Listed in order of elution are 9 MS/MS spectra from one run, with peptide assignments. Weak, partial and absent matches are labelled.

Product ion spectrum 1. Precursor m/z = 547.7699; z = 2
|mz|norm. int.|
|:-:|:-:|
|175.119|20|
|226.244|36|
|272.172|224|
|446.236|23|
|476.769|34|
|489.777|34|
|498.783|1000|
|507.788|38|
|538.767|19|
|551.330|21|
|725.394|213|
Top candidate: TTSRPIS[Phospho]PR
Match confidence: 90%
Chemical formula: C42H76N15O17P | Intensity explained: 91% | Bond coverage: 3 of 8 | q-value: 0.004 | Measured neutral mass: 1093.525 Da | Order not shown by the fragments: T1-R4, P5-S7
Peaks accounted for: 175.119 = y_1, 272.172 = y_2, 446.236 = b_4, 551.330 = y_5-H3PO4, 725.394 = b_7-H3PO4, 498.783 = precursor-H3PO4^2, 538.767 = precursor-H2O^2

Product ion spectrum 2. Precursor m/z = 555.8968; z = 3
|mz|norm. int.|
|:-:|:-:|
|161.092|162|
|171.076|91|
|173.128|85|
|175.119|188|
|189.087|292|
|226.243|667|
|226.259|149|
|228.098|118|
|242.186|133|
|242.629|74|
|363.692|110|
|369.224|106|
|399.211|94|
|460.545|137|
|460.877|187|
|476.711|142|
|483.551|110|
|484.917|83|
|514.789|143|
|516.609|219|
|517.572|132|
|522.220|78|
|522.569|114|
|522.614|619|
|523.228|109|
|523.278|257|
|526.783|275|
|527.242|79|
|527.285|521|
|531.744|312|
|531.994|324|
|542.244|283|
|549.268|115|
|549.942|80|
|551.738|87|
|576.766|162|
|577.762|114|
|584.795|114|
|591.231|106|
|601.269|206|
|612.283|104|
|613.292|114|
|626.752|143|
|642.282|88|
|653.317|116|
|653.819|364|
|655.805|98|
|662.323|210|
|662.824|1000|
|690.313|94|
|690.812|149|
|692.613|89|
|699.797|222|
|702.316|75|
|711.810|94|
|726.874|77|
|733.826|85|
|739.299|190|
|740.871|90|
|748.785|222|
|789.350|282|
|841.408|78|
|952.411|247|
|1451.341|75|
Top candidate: TSS[Phospho]SASLYSTSDHSR
Match confidence: 85%
Next best: TSSS[Phospho]ASLYSTSDHSR, probability 10%
Same sequence; the site is what is uncertain.
Chemical formula: C63H101N20O31P | Intensity explained: 23% | Bond coverage: 10 of 14 | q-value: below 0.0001 | Measured neutral mass: 1664.669 Da | Order not shown by the fragments: T1-S2, S6-L7, S11-D12, H13-S14
Peaks accounted for (best match): 175.119 = y_1, 399.211 = y_3, 601.269 = y_5, 702.316 = y_6, 789.350 = y_7, 952.411 = y_8, 476.711 = y_8^2, 576.766 = y_10^2, 612.283 = y_11^2, 655.805 = y_12^2, 739.299 = y_13^2, 189.087 = b_2, 690.313 = y_13-H3PO4^2, 733.826 = y_14-H3PO4^2, 171.076 = b_2-H2O, 161.092 = a_2, 690.812 = y_13-H3PO4^2 iso1

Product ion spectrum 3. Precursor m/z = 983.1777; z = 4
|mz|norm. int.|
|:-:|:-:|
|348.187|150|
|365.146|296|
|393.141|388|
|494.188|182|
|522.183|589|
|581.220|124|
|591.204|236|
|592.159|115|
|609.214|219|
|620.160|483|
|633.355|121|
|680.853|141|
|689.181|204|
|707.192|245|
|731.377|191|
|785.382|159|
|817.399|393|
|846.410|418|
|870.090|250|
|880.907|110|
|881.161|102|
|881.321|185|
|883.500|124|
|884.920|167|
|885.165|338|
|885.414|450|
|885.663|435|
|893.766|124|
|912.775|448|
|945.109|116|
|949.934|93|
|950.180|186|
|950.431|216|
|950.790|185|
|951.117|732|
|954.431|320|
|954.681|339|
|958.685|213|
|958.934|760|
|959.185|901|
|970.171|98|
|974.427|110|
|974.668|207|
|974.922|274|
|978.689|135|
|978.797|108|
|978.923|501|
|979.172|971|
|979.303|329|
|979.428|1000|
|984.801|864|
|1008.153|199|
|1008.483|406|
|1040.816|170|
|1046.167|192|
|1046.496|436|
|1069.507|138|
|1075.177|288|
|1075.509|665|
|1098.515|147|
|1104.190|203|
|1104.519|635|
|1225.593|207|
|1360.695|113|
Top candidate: [Gln->pyro-Glu]-QDS[Phospho]PESSNATNGAASPHASAHSATETPNHEHLSVVNSK
Match confidence: 90%
Chemical formula: C157H242N51O66P | Intensity explained: 70% | Bond coverage: 16 of 37 | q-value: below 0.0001 | Measured neutral mass: 3928.682 Da | Order not shown by the fragments: Q1-S3, P4-E5, A14-S15, P16-E25, P27-E30, H31-L32, S33-V35, N36-K38
Peaks accounted for: 348.187 = y_3, 633.355 = y_6, 883.500 = y_8, 1360.695 = y_12, 680.853 = y_12^2, 731.377 = y_13^2, 1225.593 = y_23^2, 817.399 = y_23^3, 870.090 = y_25^3, 893.766 = y_26^3, 912.775 = y_27^3, 950.790 = y_28^3, 1008.153 = y_30^3, 1046.167 = y_31^3, 1075.177 = y_32^3, 1104.190 = y_33^3, 884.920 = y_35^4, 620.160 = b_5, 707.192 = b_6, 979.303 = b_9, 393.141 = b_4-H3PO4, 522.183 = b_5-H3PO4, 609.214 = b_6-H3PO4, 689.181 = b_6-H2O, 881.321 = b_9-H3PO4, 958.685 = precursor-H3PO4^4, 978.923 = precursor-NH3^4, 885.165 = y_35^4 iso1, 885.414 = y_35^4 iso2, 885.663 = y_35^4 iso3, 958.934 = precursor-H3PO4^4 iso1, 959.185 = precursor-H3PO4^4 iso2, 979.172 = precursor-NH3^4 iso1, 979.428 = precursor-NH3^4 iso2, 1008.483 = y_30^3 iso1, 1046.496 = y_31^3 iso1, 1075.509 = y_32^3 iso1, 1104.519 = y_33^3 iso1

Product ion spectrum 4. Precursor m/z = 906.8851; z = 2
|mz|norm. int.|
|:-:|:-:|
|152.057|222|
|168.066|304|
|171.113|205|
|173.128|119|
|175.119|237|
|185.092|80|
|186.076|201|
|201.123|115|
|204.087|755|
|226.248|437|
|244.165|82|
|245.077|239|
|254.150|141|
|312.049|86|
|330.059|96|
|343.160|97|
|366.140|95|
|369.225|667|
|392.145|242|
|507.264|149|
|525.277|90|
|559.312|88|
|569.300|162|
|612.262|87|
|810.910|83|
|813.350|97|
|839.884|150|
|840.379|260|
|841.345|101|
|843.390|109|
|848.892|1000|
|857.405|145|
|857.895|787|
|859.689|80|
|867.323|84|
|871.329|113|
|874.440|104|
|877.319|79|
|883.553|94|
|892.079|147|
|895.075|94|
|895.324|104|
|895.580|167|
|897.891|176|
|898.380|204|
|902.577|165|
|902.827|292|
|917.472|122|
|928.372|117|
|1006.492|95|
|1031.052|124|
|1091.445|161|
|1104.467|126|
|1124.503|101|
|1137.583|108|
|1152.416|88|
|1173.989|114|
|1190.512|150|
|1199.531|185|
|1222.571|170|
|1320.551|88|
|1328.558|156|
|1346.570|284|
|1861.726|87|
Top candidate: [Gln->pyro-Glu]-QYVTDNHSYVSS[Phospho]PPR
Match confidence: 90%
Next best: [Gln->pyro-Glu]-QYVTDNHSYVS[Phospho]SPPR, probability 10%
Same sequence; the site is what is uncertain.
Chemical formula: C76H110N21O29P | Intensity explained: 27% | Bond coverage: 7 of 14 | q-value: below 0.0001 | Measured neutral mass: 1811.756 Da | Order not shown by the fragments: Q1-D5, N6-H7, S11-S12
Peaks accounted for (best match): 175.119 = y_1, 369.225 = y_3, 612.262 = y_10^2, 841.345 = b_7, 928.372 = b_8, 1091.445 = b_9, 1190.512 = b_10, 525.277 = y_5-H3PO4, 874.440 = y_8-H3PO4, 1320.551 = y_11-H2O, 1346.570 = b_12-H3PO4, 813.350 = a_7, 857.895 = precursor-H3PO4^2, 898.380 = precursor-NH3^2

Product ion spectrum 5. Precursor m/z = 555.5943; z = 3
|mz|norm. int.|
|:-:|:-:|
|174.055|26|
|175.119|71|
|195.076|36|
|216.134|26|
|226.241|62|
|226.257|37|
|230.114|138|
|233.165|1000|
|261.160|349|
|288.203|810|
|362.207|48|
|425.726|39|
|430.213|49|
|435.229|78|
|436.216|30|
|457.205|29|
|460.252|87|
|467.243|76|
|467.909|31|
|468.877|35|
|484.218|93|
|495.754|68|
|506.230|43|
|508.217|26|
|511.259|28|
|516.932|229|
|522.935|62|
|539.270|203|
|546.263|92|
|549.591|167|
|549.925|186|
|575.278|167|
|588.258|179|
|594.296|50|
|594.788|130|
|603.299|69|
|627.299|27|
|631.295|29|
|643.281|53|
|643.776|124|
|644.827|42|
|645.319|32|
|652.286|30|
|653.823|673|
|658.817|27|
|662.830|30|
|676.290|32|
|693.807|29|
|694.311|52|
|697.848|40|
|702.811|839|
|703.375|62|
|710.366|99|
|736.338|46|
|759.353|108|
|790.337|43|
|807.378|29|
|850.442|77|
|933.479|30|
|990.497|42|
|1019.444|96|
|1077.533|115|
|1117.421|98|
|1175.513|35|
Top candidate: FLTQSGT[Phospho]FKDGDLR
Match confidence: 98%
Chemical formula: C70H110N19O26P | Intensity explained: 78% | Bond coverage: 10 of 13 | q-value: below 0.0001 | Measured neutral mass: 1663.761 Da | Order not shown by the fragments: S5-T7, G11-D12
Peaks accounted for: 175.119 = y_1, 288.203 = y_2, 460.252 = y_4, 575.278 = y_5, 703.375 = y_6, 850.442 = y_7, 425.726 = y_7^2, 1175.513 = y_10, 588.258 = y_10^2, 652.286 = y_11^2, 702.811 = y_12^2, 468.877 = y_12^3, 759.353 = y_13^2, 261.160 = b_2, 362.207 = b_3, 933.479 = y_8-H3PO4, 467.243 = y_8-H3PO4^2, 990.497 = y_9-H3PO4, 495.754 = y_9-H3PO4^2, 1077.533 = y_10-H3PO4, 539.270 = y_10-H3PO4^2, 603.299 = y_11-H3PO4^2, 643.281 = y_11-H2O^2, 643.776 = y_11-NH3^2, 653.823 = y_12-H3PO4^2, 693.807 = y_12-H2O^2, 710.366 = y_13-H3PO4^2, 233.165 = a_2, 522.935 = precursor-H3PO4^3, 549.591 = precursor-H2O^3, 230.114 = internal TQ, 549.925 = precursor-H2O^3 iso1

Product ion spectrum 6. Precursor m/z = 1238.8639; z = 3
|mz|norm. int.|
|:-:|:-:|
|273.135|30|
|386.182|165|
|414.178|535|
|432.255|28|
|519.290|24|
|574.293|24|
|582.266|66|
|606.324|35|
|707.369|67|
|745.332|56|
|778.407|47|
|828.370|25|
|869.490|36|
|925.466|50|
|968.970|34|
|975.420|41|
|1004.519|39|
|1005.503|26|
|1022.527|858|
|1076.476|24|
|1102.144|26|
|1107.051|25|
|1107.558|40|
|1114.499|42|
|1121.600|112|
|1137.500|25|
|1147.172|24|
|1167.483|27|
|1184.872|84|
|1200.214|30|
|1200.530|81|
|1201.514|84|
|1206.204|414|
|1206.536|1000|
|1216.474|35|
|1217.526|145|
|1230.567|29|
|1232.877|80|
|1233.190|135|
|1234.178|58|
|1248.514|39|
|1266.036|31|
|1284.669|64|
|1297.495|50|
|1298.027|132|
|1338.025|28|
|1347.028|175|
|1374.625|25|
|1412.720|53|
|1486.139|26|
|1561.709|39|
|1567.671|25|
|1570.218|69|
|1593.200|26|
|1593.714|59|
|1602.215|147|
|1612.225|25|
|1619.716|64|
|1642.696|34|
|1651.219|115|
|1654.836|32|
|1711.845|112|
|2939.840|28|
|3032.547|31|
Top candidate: [Acetyl]-AYHPAYTETM[Oxidation]SMGGGS[Phospho]SHGGGQQYVPFATSSGSLR
Match confidence: 30%
Next best: [Acetyl]-AYHPAYTETM[Oxidation]SMGGGSS[Phospho]HGGGQQYVPFATSSGSLR, probability 30%; [Acetyl]-AYHPAYTETMSM[Oxidation]GGGS[Phospho]SHGGGQQYVPFATSSGSLR, probability 25%; [Acetyl]-AYHPAYTETM[Oxidation]S[Phospho]MGGGSSHGGGQQYVPFATSSGSLR, probability 5%
Same sequence; the site is what is uncertain.
Measured neutral mass: 3713.570 Da
Peaks accounted for (best match): 432.255 = y_4, 519.290 = y_5, 606.324 = y_6, 707.369 = y_7, 778.407 = y_8, 925.466 = y_9, 1022.527 = y_10, 1121.600 = y_11, 1284.669 = y_12, 1412.720 = y_13, 1654.836 = y_16, 1711.845 = y_17, 1137.500 = y_23^2, 1651.219 = y_32^2, 414.178 = b_3, 582.266 = b_5, 745.332 = b_6, 975.420 = b_8, 1076.476 = b_9, 1297.495 = b_24^2, 1347.028 = b_25^2, 1004.519 = y_10-H2O, 1005.503 = y_10-NH3, 1602.215 = y_32-H3PO4^2, 1642.696 = y_32-NH3^2, 828.370 = b_7-H2O, 1248.514 = b_24-H3PO4^2, 1298.027 = b_25-H3PO4^2, 1338.025 = b_25-H2O^2, 386.182 = a_3, 1206.204 = precursor-H3PO4^3, 1217.526 = precursor-CH4SO^3, 1233.190 = precursor-NH3^3, 1206.536 = precursor-H3PO4^3 iso1

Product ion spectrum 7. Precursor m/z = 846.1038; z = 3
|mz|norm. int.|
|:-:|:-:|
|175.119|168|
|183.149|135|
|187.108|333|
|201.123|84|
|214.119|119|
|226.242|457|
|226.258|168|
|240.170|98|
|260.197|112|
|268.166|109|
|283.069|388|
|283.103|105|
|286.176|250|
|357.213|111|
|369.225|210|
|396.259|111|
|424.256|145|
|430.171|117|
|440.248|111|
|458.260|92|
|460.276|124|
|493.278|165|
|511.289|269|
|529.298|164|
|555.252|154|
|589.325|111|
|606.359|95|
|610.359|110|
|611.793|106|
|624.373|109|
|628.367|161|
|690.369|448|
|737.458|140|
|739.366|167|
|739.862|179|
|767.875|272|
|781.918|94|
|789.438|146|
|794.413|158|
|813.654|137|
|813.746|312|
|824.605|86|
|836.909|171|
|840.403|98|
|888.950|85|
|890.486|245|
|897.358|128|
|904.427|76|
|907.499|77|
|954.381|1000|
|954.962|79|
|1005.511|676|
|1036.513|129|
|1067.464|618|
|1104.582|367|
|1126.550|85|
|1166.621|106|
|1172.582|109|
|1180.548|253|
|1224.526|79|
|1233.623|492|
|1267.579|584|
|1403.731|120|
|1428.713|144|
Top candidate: SVVATAVTTDTSGIEVDTVTEAELK
Match confidence: 99%
Chemical formula: C107H182N26O44 | Intensity explained: 37% | Bond coverage: 16 of 24 | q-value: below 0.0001 | Measured neutral mass: 2535.290 Da | Order not shown by the fragments: S1-V2, T8-S12, G13-I14, A22-E23, L24-K25
Peaks accounted for: 260.197 = y_2, 460.276 = y_4, 589.325 = y_5, 690.369 = y_6, 789.438 = y_7, 890.486 = y_8, 1005.511 = y_9, 1104.582 = y_10, 1233.623 = y_11, 1403.731 = y_13, 954.962 = y_18^2, 187.108 = b_2, 286.176 = b_3, 357.213 = b_4, 458.260 = b_5, 529.298 = b_6, 628.367 = b_7, 268.166 = b_3-H2O, 440.248 = b_5-H2O, 511.289 = b_6-H2O, 610.359 = b_7-H2O, 1172.582 = b_13-H2O

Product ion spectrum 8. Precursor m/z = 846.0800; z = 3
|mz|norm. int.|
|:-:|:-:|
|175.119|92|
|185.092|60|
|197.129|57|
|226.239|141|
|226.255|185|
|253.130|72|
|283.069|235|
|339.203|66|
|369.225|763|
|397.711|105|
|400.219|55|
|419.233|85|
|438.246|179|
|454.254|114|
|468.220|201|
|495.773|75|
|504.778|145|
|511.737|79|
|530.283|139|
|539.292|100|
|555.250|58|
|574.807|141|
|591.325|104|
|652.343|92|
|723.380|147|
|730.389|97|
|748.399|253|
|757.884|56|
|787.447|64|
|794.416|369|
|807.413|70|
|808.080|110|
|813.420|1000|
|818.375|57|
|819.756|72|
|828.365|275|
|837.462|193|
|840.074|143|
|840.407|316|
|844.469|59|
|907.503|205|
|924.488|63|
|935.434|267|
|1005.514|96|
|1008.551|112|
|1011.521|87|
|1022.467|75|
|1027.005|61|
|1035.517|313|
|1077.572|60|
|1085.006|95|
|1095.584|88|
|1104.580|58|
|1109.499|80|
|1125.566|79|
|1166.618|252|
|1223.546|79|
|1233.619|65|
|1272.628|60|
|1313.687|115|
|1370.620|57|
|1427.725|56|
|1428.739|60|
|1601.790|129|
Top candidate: [Gln->pyro-Glu]-QRAEALAALTSAFNSSPSSKS[Phospho]PPR
Match confidence: 95%
Chemical formula: C105H171N32O39P | Intensity explained: 74% | Bond coverage: 14 of 23 | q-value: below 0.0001 | Measured neutral mass: 2535.218 Da | Order not shown by the fragments: Q1-E4, A5-L6, P17-S21
Peaks accounted for: 175.119 = y_1, 369.225 = y_3, 935.434 = y_8, 1022.467 = y_9, 511.737 = y_9^2, 1109.499 = y_10, 555.250 = y_10^2, 1223.546 = y_11, 1370.620 = y_12, 468.220 = b_4, 652.343 = b_6, 723.380 = b_7, 794.416 = b_8, 397.711 = b_8^2, 907.503 = b_9, 454.254 = b_9^2, 1008.551 = b_10, 504.778 = b_10^2, 1095.584 = b_11, 1166.618 = b_12, 1313.687 = b_13, 1427.725 = b_14, 757.884 = b_15^2, 1601.790 = b_16, 438.246 = y_4-H3PO4, 837.462 = y_8-H3PO4, 419.233 = y_8-H3PO4^2, 924.488 = y_9-H3PO4, 1011.521 = y_10-H3PO4, 1125.566 = y_11-H3PO4, 1272.628 = y_12-H3PO4, 495.773 = b_10-H2O^2, 1077.572 = b_11-H2O, 539.292 = b_11-H2O^2, 574.807 = b_12-H2O^2, 1035.517 = b_21-H3PO4^2, 813.420 = precursor-H3PO4^3, 840.074 = precursor-H2O^3, 840.407 = precursor-NH3^3, 185.092 = internal SP, 400.219 = internal PSSK, 1428.739 = b_14 iso1

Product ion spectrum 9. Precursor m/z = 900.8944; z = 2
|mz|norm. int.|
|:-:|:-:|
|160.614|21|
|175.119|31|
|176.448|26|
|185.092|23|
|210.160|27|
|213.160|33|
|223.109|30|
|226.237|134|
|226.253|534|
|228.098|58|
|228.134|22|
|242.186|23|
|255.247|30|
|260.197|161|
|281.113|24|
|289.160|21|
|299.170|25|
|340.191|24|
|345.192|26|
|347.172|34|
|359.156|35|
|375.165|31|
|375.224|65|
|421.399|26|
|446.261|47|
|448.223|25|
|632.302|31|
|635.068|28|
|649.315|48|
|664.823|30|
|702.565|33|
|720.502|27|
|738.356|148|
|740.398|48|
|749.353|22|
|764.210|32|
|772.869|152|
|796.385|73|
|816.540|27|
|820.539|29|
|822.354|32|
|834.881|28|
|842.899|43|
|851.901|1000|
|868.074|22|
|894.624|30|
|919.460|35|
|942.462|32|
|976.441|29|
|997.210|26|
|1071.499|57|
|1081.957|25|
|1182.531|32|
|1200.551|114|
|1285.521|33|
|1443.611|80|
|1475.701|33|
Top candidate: SAS[Phospho]FKEESDFFADLK
Match confidence: 90%
Next best: S[Phospho]ASFKEESDFFADLK, probability 5%
Same sequence; the site is what is uncertain.
Chemical formula: C78H114N17O30P | Intensity explained: 55% | Bond coverage: 9 of 14 | Measured neutral mass: 1799.774 Da | Order not shown by the fragments: S1-S3, S8-D9, L14-K15
Peaks accounted for (best match): 260.197 = y_2, 375.224 = y_3, 446.261 = y_4, 740.398 = y_6, 942.462 = y_8, 1071.499 = y_9, 1200.551 = y_10, 664.823 = y_11^2, 1475.701 = y_12, 738.356 = y_12^2, 242.186 = y_2-H2O, 1182.531 = y_10-H2O, 772.869 = y_13-H3PO4^2, 228.098 = b_3-H3PO4, 375.165 = b_4-H3PO4, 632.302 = b_6-H3PO4, 1443.611 = b_13-H3PO4, 851.901 = precursor-H3PO4^2

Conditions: Sample species: Arabidopsis thaliana. Sample details: strain: Col-0; genotype: wild type; material: shoot; treatment: abscisic acid (ABA); dose: 50 µM; time: 90 min; extract: phosphopeptide enrichment (HAMMOC). Proteins were proteolysed with trypsin. Spectra were recorded on Q Exactive using HCD fragmentation.